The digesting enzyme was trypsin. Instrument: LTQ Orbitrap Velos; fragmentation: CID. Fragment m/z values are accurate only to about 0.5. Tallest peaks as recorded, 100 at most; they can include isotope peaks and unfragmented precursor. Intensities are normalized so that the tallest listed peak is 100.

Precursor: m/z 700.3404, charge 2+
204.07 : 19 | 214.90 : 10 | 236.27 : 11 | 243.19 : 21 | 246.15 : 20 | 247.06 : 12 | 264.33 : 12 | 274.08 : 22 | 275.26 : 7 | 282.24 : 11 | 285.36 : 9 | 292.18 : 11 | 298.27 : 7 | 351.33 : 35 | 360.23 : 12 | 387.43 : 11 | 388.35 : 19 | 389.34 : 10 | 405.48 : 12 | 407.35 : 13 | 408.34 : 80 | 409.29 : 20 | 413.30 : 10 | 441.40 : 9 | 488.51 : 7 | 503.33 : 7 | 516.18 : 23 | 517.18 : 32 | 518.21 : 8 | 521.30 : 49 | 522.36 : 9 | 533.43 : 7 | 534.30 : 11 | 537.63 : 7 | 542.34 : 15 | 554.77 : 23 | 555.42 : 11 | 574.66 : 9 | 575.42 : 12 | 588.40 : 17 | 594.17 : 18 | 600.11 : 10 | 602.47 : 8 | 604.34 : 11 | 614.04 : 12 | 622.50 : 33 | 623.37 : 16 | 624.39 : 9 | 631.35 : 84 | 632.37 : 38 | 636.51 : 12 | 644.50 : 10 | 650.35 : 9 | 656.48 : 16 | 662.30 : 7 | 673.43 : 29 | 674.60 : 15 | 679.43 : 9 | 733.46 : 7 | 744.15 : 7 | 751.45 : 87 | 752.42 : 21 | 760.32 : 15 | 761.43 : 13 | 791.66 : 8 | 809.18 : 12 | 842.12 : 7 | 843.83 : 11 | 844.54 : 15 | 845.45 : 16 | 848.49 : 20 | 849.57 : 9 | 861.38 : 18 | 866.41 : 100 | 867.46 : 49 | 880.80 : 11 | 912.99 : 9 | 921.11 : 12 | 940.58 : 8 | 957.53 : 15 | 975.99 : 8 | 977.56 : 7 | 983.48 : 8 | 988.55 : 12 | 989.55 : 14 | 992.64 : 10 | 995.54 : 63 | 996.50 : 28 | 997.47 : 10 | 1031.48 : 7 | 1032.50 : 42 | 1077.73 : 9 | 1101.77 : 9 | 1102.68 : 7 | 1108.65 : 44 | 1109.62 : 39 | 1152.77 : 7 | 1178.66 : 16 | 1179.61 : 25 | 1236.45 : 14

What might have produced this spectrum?
QYLEDETLGFGK
Posterior probability: 0.99

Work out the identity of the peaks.
y2: 204.07
b2: 292.18
y3: 351.33
b3-17: 388.35
y4: 408.34
y4 isotope: 409.29
y5-18: 503.33
y5: 521.30
y5 isotope: 522.36
b4: 534.30
y6: 622.50
y6 isotope: 623.37
b5-18: 631.35
b5-18 isotope: 632.37
y11^2: 636.51
y7-18: 733.46
y7: 751.45
y7 isotope: 752.42
b6-18: 760.32
y8-18: 848.49
y8-18 isotope: 849.57
b7-18: 861.38
y8: 866.41
y8 isotope: 867.46
y9-18: 977.56
b8: 992.64
y9: 995.54
y9 isotope: 996.50
b9-18: 1031.48
b9-17: 1032.50
y10: 1108.65
y10 isotope: 1109.62
b10-18: 1178.66
b10-17: 1179.61

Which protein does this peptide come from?
Acrosin-binding protein (ACRBP, Q29016), residues 343 to 354 (other genes whose proteins hold it: 1).